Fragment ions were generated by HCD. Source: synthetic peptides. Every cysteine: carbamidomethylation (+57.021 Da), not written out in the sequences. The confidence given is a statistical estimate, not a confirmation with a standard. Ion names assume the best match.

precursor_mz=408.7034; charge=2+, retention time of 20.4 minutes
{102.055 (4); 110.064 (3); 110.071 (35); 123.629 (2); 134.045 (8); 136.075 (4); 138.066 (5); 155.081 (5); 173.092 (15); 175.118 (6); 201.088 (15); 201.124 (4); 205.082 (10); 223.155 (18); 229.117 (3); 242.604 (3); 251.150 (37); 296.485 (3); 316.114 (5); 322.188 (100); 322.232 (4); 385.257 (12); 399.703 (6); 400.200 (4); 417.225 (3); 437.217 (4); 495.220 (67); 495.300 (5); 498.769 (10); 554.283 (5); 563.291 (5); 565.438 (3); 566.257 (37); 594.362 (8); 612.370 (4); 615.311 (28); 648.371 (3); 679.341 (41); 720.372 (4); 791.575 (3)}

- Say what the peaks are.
  imm(E) = 102.055 | imm(H) = 110.071 | y1 = 175.118 | a2 = 223.155 | b2 = 251.150 | y2 = 322.188 | p-H2O++ = 399.703 | y3 = 437.217 | b4 = 495.220 | y4 = 566.257 | y5 = 679.341

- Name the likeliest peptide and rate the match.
  HLEDFR (firm)

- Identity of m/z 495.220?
  mz=495.220; ion=b4; description=the first 4 residues (HLED), charge 1+

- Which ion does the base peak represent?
  The m/z 322.188 peak is y2, meaning the last 2 residues (FR), charge 1+.